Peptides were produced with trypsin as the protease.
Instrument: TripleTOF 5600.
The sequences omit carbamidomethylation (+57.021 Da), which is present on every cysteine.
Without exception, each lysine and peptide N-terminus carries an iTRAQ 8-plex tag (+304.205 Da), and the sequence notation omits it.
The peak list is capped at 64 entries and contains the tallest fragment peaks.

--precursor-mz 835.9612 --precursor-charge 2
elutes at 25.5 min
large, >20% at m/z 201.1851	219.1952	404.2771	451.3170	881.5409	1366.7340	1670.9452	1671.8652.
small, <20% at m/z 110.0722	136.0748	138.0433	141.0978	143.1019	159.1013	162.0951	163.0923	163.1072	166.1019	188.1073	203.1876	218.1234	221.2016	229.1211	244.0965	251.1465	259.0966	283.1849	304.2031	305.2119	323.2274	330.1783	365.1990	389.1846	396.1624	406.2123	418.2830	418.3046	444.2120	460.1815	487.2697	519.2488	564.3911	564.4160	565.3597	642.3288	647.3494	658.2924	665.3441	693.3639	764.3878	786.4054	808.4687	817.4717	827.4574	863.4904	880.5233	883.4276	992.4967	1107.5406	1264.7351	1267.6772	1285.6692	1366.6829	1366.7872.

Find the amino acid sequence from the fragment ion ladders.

The precursor appears at m/z 835.9612 with charge 2+; its neutral mass is 1669.908 Da.

The y series is read from the C-terminus and starts from water plus a proton (19.018):
y1 451.3170: +432.2992 = K(+304.21)
y2 564.3911: +113.0741 = L/I
y4 808.4687: +244.0776 = perhaps D + E, or M(+15.99) + P (order unknown)
Gap between the last y ion and the whole peptide (MH+): 862.45 = an open gap

Beginning at a proton (1.007), read the b ions from the N-terminus:
b1 404.2771: +403.2698 = V with the terminal +304.21
b3 693.3639: +289.0868 = perhaps C(+57.02) + E (order unknown)
b4 764.3878: +71.0239 = A
b6 992.4967: +228.1089 = perhaps D + L/I, or E + V, or M + P (order unknown)
b7 1107.5406: +115.0439 = D
Remaining mass between the last b ion and MH+ - H2O: 545.36 = an open gap

b 764.3878 plus y 808.4687 differs from the neutral mass plus two protons by 99.07 = V
b 992.4967 plus y 808.4687 differs from the neutral mass plus two protons by 129.04 = E

What the steps support is V(289.0868 Da)AVEDLK; they leave the rest open. Leu and Ile weigh the same, so both are written L.

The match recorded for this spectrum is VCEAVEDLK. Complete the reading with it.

Gap 289.0868 -> C(cam)E (289.073)
Its calculated mass is 1669.917 Da, and the precursor gives 1669.908.

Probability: 99%
Identified fragments:
intact tag 305.2119
b1+ 404.2771
y1+ 451.3170
y2+ 564.3911
b3+ 693.3639
b4+ 764.3878
y4+ 808.4687
precursor-NH3++ 827.4574
b6+ 992.4967
b7+ 1107.5406